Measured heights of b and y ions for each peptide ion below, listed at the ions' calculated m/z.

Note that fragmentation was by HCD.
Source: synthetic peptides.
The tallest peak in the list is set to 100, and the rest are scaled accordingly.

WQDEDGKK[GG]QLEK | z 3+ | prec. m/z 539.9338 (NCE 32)
147.11 32 y1
276.16 20 y2
315.15 11 b2
380.22 1 y5 2+
389.24 14 y3
444.27 9 y6 2+
472.78 59 y7 2+
517.30 15 y4
530.29 21 y8 2+
594.81 24 y9 2+
652.33 100 y10 2+
716.36 38 y11 2+
736.34 5 b11 2+
759.44 32 y5
887.53 3 y6
944.55 10 y7
1059.58 7 y8

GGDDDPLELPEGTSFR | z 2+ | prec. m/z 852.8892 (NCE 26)
175.12 1 y1
230.08 3 b3
345.10 4 b4
409.22 3 y3
460.13 12 b5
557.18 1 b6
567.29 5 y5
623.33 28 y11 2+
670.27 11 b7
680.84 2 y12 2+
696.33 2 y6
793.38 100 y7
799.31 20 b8
906.47 42 y8
912.39 27 b9
1035.51 19 y9
1148.59 7 y10
1245.65 27 y11
1360.67 2 y12

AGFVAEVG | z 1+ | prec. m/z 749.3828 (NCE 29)
175.11 7 y2
276.13 34 b3
375.20 45 b4
446.24 40 b5
575.28 100 b6
674.35 54 b7

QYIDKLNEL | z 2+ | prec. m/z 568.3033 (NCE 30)
132.10 38 y1
261.14 8 y2
292.13 29 b2
375.19 12 y3
405.21 8 b3
422.74 8 y7 2+
488.27 4 y4
502.76 29 b8 2+
616.37 25 y5
731.39 100 y6
761.42 4 b6
844.48 88 y7
875.46 4 b7
1004.50 4 b8
1007.54 17 y8

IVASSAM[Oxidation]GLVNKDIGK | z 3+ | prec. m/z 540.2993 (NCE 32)
147.11 10 y1
159.11 1 y3 2+
213.16 32 b2
284.20 3 b3
371.23 1 b4
472.28 1 y9 2+
545.80 14 y10 2+
560.34 6 y5
581.32 12 y11 2+
624.83 22 y12 2+
668.35 31 y13 2+
674.38 22 y6
703.87 100 y14 2+
733.35 5 b8
753.40 28 y15 2+
773.45 30 y7
886.54 5 y8
943.56 36 y9
1090.59 14 y10
1161.63 3 y11
1248.66 2 y12

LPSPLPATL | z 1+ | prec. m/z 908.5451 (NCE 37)
132.10 3 y1
211.14 82 b2
233.15 58 y2
298.18 59 b3
304.19 8 y3
395.23 84 b4
401.24 100 y4
508.31 17 b5
514.32 7 y5
605.37 1 b6
611.38 8 y6
676.40 2 b7
698.41 1 y7
795.46 3 y8

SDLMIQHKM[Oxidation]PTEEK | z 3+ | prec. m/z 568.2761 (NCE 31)
147.11 15 y1
203.07 43 b2
203.10 1 y3 2+
276.16 17 y2
302.15 1 y5 2+
316.15 38 b3
405.20 2 y3
439.72 5 y7 2+
447.19 8 b4
506.25 2 y4
508.25 22 y8 2+
550.77 3 b9 2+
560.27 2 b5
572.28 13 y9 2+
603.30 25 y5
628.82 72 y10 2+
649.82 1 b11 2+
688.33 2 b6
694.34 100 y11 2+
714.34 4 b12 2+
750.33 11 y6
750.88 60 y12 2+
778.86 3 b13 2+
808.39 14 y13 2+
825.39 1 b7
878.43 9 y7
953.49 3 b8
1015.49 11 y8
1143.55 3 y9

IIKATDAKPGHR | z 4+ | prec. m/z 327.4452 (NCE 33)
156.59 1 y2 2+
175.12 21 y1
233.63 14 y4 2+
297.68 3 y5 2+
312.18 4 y2
333.20 4 y6 2+
369.20 17 y3
390.71 2 y7 2+
441.23 4 y8 2+
466.25 100 y4
476.75 5 y9 2+
540.80 6 y10 2+
594.35 8 y5
665.38 12 y6
780.41 8 y7
881.46 5 y8
952.50 4 y9

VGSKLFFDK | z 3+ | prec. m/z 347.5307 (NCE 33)
147.11 66 y1
157.10 5 b2
244.13 16 b3
262.14 100 y2
399.23 10 y6 2+
409.21 78 y3
442.75 6 y7 2+
471.26 8 y8 2+
485.31 1 b5
556.28 77 y4
669.36 68 y5
779.45 1 b7
797.46 11 y6

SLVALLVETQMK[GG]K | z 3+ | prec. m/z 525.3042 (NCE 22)
147.11 5 y1
201.12 32 b2
300.19 8 b3
371.23 3 b4
375.20 3 y5 2+
389.25 1 y2
439.72 2 y6 2+
484.31 4 b5
489.26 5 y7 2+
520.29 6 y3
545.80 8 y8 2+
597.40 3 b6
602.34 11 y9 2+
637.86 33 y10 2+
648.35 4 y4
687.39 100 y11 2+
696.47 1 b7
743.94 2 y12 2+
749.40 6 y5
878.44 10 y6
977.51 6 y7
1090.59 2 y8

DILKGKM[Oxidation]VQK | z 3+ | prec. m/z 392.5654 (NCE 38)
138.09 7 y2 2+
147.11 83 y1
229.12 50 b2
275.17 42 y2
353.70 13 y6 2+
374.24 37 y3
417.75 40 y7 2+
521.28 22 y4
655.41 10 b6
706.39 100 y6
834.49 17 y7

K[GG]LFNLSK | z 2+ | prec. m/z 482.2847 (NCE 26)
147.11 18 y1
234.14 33 y2
347.23 11 y3
356.23 21 b2
461.27 22 y4
503.30 9 b3
608.34 100 y5
617.34 8 b4
721.42 32 y6
730.42 16 b5
817.46 14 b6